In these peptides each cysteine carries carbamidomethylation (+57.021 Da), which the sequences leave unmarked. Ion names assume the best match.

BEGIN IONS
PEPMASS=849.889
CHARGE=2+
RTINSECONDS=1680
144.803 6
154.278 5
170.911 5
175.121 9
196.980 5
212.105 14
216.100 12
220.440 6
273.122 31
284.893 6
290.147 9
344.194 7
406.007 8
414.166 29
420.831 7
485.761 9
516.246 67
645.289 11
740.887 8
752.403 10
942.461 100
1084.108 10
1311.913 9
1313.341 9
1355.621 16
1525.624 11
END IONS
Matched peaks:
m/z 175.121: y1
m/z 290.147: y2
m/z 516.246: y4
m/z 645.289: y5
m/z 942.461: y8
m/z 1355.621: y12
m/z 216.100: b2
m/z 273.122: b3
m/z 212.105: int(PN)
m/z 414.166: int(PNSD)
Sequence: SQGAPNSDPSLEPEDR
Assignment confidence: 99%
Alternatives: nothing close
Modifications: none; Molecular formula: C68H107N21O30; Theoretical neutral mass: 1697.7493 Da; Intensity explained: 71%; Bonds covered: 8 of 15; From protein: Double-stranded RNA-specific adenosine deaminase (ADAR, P55265); Protein positions: 217-232; Species: Homo sapiens

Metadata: Biological source: Homo sapiens. The peptide ions were fragmented by HCD.